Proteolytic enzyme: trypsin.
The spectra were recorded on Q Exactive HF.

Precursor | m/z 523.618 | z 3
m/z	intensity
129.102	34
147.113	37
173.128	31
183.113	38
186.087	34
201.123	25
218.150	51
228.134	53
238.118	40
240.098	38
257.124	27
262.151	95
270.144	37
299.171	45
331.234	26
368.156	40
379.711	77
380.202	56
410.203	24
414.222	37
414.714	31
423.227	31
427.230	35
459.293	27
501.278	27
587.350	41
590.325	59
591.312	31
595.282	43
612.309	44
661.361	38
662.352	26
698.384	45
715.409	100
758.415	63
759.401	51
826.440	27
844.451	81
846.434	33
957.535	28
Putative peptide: INAQGQLEQQQLAK (0.99)
Modified residues: none | Formula: C66H113N21O23 | Explained intensity: 50%
Marked peaks: 147.113: y1 +K | 218.150: y2 +A | 331.234: y3 +L | 459.293: y4 +Q | 587.350: y5 +Q | 715.409: y6 +Q | 844.451: y7 +E | 957.535: y8 +L | 228.134: b2 +IN | 299.171: b3 +A | 427.230: b4 +Q | 612.309: b6 +GQ | 129.102: y1-18 | 201.123: y2-17 | 698.384: y6-17 | 826.440: y7-18 | 662.352: y12-18^2 | 410.203: b4-17 | 595.282: b6-17 | 186.087: internal-NA | 257.124: internal-QQ